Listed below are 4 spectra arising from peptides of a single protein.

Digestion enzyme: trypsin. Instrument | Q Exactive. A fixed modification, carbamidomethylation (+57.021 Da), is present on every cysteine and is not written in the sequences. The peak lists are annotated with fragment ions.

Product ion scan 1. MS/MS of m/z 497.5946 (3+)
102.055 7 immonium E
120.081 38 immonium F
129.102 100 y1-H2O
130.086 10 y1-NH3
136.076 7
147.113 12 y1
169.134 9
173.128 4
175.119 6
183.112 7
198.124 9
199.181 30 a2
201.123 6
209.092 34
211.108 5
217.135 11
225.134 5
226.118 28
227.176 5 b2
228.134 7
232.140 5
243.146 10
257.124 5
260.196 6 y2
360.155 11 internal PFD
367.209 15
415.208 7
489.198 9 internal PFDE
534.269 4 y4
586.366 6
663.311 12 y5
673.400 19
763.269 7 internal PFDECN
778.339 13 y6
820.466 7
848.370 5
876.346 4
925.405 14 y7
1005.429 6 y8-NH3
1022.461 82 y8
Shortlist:
  ILNKPFDECNLK, probability 99%

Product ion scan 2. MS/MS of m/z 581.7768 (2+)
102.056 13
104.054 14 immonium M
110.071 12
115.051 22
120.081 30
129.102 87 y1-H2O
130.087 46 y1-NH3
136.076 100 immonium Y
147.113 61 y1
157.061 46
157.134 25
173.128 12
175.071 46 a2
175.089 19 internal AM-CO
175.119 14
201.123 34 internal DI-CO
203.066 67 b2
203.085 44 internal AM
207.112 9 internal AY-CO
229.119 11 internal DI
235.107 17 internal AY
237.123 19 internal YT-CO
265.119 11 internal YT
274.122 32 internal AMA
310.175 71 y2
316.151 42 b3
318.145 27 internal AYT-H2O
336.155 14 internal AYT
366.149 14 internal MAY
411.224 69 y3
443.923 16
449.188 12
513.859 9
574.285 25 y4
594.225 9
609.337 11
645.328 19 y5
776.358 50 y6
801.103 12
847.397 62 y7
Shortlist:
  SDIAMAYTYK, probability 99%

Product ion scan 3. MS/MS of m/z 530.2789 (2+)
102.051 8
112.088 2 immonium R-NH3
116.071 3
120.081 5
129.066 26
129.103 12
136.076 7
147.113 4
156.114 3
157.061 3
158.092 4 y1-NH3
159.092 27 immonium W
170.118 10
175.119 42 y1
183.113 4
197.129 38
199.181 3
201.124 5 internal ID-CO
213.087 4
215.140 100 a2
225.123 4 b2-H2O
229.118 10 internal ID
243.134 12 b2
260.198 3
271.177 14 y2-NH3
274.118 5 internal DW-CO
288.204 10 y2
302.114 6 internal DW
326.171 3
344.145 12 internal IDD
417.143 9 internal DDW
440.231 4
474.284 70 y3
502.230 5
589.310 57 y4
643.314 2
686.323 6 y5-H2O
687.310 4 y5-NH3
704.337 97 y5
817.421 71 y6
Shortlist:
  EIIDDWIR, probability 99%

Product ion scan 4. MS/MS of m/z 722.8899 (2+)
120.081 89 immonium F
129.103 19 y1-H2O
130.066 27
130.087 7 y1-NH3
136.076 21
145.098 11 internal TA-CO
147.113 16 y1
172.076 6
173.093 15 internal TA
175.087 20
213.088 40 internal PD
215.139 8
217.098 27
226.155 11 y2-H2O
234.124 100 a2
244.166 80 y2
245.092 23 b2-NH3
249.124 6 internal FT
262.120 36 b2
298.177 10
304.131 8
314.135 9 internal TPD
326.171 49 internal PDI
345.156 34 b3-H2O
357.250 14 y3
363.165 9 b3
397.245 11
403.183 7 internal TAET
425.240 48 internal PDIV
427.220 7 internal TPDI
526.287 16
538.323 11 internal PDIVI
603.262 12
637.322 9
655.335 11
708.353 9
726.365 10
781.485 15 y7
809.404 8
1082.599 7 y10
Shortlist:
  NFTAETPDIVIPK, probability 99%

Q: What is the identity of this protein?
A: Asparagine synthetase domain-containing protein (FUT82_08570, A0A0B7GPN4, Treponema phagedenis).

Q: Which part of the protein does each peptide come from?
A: ILNKPFDECNLK (141-152), NFTAETPDIVIPK (261-273), SDIAMAYTYK (310-319), EIIDDWIR (423-430).

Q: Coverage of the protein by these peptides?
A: 9%, that is 43 of 498 residues.